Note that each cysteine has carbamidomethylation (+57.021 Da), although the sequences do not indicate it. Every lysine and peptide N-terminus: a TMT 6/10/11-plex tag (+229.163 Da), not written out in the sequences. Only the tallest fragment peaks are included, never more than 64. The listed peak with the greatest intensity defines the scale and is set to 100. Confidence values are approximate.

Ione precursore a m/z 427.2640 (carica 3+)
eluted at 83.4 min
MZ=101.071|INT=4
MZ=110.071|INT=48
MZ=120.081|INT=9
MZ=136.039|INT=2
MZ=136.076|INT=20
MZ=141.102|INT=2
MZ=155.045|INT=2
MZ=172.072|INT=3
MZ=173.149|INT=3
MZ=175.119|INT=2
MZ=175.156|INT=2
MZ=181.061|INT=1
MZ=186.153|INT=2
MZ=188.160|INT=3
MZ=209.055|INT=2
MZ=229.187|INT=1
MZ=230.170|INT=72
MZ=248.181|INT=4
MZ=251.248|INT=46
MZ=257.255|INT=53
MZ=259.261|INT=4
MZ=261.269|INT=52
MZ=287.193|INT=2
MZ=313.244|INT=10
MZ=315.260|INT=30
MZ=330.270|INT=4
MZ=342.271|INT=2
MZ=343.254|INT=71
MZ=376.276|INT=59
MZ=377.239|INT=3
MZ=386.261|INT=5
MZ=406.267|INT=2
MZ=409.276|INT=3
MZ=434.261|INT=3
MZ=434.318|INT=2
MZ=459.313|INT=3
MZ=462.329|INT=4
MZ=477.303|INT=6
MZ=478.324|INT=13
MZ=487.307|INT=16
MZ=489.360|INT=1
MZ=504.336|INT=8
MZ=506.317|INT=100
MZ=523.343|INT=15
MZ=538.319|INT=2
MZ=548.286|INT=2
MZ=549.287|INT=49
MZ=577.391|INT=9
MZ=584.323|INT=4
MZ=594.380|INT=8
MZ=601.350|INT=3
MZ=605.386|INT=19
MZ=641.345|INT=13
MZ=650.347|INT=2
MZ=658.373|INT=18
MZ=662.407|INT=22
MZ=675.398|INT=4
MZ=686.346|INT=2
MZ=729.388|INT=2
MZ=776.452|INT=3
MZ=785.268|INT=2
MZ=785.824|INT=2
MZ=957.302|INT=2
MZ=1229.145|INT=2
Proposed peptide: IYVGNQK (prob. 99%)
Chemical formula: C53[13C]8H100N12[15N]2O15
Mass error: +0.0 ppm
Matched intensity: 55%
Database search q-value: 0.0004
Matched peaks: 506.317 -> b2, 230.170 -> cleaved tag, 343.254 -> b1, 376.276 -> y1, 315.260 -> a1, 662.407 -> b4, 136.076 -> Imm-Y, 605.386 -> b3, 658.373 -> y4-NH3, 487.307 -> y2-NH3, 478.324 -> a2, 577.391 -> a3, 504.336 -> y2, 101.071 -> Imm-Q, 675.398 -> y4, 172.072 -> int GN, 776.452 -> b5, 601.350 -> y3-NH3

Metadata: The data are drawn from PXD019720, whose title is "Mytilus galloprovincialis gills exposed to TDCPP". The sample derives from Mytilus galloprovincialis. The sample: run type: fraction series; material: gills; mixed conditions: control, solvent control (acetone) and TDCPP 10 µg/L at 7 and 28 days; extract: high pH reversed-phase peptide fraction; fraction: fraction 6. The digesting enzyme was trypsin. Instrument used: LTQ Orbitrap Elite.